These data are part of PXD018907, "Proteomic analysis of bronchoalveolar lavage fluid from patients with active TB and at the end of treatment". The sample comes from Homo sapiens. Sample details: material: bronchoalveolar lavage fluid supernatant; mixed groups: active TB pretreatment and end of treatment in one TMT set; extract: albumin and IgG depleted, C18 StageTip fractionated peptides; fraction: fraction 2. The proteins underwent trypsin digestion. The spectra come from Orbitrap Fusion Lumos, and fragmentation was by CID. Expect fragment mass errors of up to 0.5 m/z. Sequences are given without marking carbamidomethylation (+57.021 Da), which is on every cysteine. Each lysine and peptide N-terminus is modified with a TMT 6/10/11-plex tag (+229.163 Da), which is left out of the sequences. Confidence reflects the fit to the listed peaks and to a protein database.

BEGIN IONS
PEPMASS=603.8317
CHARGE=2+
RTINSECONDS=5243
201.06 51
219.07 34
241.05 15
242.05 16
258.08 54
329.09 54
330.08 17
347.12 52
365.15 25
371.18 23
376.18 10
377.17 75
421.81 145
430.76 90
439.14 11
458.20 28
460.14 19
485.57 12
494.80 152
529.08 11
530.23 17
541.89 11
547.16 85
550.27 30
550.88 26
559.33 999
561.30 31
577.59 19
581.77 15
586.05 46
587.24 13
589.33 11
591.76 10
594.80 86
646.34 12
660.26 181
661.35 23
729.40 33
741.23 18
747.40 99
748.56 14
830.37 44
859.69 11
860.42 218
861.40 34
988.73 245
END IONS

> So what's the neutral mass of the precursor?
1205.649 Da, obtained as 2 × (m/z − 1.00728).

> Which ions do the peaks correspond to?
219.07,y2
347.12,y3
547.16,y5
830.37,y8
377.17,b1
561.30,b3
660.26,b4
747.40,b5
860.42,b6
201.06,y2-H2O
329.09,y3-H2O
729.40,b5-H2O
594.80,precursor-H2O^2
661.35,b4 13C
748.56,b5 13C
861.40,b6 13C

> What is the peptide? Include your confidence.
FPSVSLQEA
Confidence in the match: 0.99
Not ruled out: n/a